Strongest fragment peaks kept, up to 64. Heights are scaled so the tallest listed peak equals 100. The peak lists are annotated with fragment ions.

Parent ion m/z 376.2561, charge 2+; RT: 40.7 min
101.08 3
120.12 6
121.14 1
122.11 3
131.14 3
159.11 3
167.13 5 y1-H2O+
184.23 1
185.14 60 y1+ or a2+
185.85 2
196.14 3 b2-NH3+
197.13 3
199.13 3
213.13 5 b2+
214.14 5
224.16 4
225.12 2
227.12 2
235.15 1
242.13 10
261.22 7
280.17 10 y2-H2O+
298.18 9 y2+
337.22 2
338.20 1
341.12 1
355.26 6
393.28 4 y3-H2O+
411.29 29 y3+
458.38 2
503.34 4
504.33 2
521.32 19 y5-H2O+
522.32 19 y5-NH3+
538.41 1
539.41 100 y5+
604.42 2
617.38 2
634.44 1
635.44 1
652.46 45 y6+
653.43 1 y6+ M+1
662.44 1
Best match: VLAGILR(+10)
Confidence in the match: high, 98%
Modified residues: a heavy SILAC label on R7; Precursor mass error: -2.0 ppm; Residues the ladder does not order: A3-G4, L6-R7

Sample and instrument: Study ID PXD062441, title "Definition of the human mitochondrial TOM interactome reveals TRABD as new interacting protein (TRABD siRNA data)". Origin (species): Homo sapiens. Sample conditions: strain: HEK293 Flp-In T-REx; material: whole cell lysate; medium: SILAC DMEM high glucose with 10% dialyzed FBS; time: 72 h after siRNA transfection; silac mix: TRABD siRNA versus non-targeting siRNA. The proteins had been digested by trypsin. Instrument and fragmentation method: Orbitrap Ascend, HCD. Fragment masses are of low resolution, good to about 0.5 m/z.